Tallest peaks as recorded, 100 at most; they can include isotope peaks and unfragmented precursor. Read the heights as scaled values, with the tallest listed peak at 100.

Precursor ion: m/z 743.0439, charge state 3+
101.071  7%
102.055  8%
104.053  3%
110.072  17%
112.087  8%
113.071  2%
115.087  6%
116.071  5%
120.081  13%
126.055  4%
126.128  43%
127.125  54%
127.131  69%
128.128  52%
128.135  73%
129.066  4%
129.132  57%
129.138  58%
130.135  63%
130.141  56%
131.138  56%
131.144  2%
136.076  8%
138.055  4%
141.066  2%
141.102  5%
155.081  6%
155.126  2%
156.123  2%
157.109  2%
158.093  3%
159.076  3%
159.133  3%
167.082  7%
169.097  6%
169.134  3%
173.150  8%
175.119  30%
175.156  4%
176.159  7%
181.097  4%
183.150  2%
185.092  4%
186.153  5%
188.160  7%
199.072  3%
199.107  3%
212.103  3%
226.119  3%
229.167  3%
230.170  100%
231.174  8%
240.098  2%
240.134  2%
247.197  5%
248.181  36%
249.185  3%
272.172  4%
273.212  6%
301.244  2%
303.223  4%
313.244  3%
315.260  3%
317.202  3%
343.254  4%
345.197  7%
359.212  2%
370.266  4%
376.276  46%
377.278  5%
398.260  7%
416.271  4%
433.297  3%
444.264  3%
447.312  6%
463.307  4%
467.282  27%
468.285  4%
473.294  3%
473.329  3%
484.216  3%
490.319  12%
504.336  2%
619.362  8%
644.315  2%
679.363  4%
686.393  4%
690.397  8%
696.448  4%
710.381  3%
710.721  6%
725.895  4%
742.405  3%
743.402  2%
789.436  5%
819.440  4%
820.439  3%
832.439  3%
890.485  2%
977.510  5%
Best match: (tmt)-PAS(ph)PDRFAVSAEAENK(tmt) (confidence 98%)
Modified residues: a TMT 6/10/11-plex tag on the N-terminus, phosphorylation on S3 and a TMT 6/10/11-plex tag on K16
Elemental formula: C88[13C]8H154N23[15N]2O33P
Theoretical neutral mass: 2226.1088 Da
Share of listed intensity explained: 73%
Backbone bonds with an ion: 9 of 15
Protein match: Protein KHNYN (KHNYN, O15037)
Protein positions: 8-23
Taxon: Homo sapiens
Assignments:
ion	m/z
Imm-E	102.055
Imm-R-NH3	112.087
Imm-F	120.081
reporter	126.128
reporter	127.125
reporter	127.131
reporter	128.128
reporter	128.135
reporter	129.132
reporter	129.138
reporter	130.135
reporter	130.141
reporter	131.138
reporter	131.144
cleaved tag	230.170
cleaved tag M+1	231.174
a2+	370.266
y1+	376.276
y1+ M+1	377.278
b2+	398.260
b3-H3PO4+	467.282
b3-H3PO4+ M+1	468.285
y2-NH3+	473.294
y2+	490.319
y3+	619.362
b5-H3PO4+	679.363
y4+	690.397
prec-H3PO4+++	710.381
prec-H3PO4+++ M+1	710.721
y11++	725.895
y5+	819.440
y5+ M+1	820.439
y6+	890.485
y7+	977.510

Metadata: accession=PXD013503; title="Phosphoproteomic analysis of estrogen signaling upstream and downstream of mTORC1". In terms of species, the sample is from Homo sapiens. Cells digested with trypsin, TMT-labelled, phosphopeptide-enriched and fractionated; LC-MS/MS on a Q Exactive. Conditions of this sample: strain: MCF-7; material: cells; mixed conditions: estrogen; estrogen plus rapamycin. Measured on Q Exactive.